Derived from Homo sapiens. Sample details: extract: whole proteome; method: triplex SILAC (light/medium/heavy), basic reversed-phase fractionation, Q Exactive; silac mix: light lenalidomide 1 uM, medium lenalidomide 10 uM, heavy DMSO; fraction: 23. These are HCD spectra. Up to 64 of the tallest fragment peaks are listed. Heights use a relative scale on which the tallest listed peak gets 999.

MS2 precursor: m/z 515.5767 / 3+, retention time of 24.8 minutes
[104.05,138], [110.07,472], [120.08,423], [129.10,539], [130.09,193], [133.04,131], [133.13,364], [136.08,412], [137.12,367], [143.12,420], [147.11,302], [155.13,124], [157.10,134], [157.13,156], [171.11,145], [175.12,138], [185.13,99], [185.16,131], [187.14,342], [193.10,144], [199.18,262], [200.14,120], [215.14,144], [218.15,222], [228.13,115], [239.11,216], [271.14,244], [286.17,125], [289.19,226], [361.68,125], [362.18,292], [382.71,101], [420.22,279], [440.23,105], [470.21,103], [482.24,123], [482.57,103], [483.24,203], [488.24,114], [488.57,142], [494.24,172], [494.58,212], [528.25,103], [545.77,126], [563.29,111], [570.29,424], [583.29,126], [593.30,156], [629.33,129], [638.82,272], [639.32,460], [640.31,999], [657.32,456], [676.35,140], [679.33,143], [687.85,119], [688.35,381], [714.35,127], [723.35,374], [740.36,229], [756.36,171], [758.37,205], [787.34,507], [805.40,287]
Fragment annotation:
* 147.11 = y1 +K
* 218.15 = y2 +A
* 289.19 = y3 +A
* 420.22 = y4 +M
* 583.29 = y5 +Y
* 640.31 = y6 +G
* 787.34 = y7 +M[Oxidation]
* 185.13 = b2 +AL
* 570.29 = b5 +RDN
* 657.32 = b6 +S
* 758.37 = b7 +T
* 129.10 = y1-H2O
* 130.09 = y1-NH3
* 200.14 = y2-H2O
* 723.35 = y7-CH4SO
* 639.32 = b6-H2O
* 740.36 = b7-H2O
* 157.13 = a2
* 629.33 = a6
* 494.24 = parent-CH4SO³⁺
* 104.05 = imm(M)
* 136.08 = imm(Y)
* 494.58 = parent-CH4SO³⁺ M+1
Potential peptides:
#1 ALRDNSTM[Oxidation]GYMAAK, secure
Mods: oxidation on M8 | Calculated monoisotopic mass: 1543.7123 Da | Precursor mass error: -2.6 ppm | Taxon: Homo sapiens | Stretches of unproven order: A1-L2, R3-N5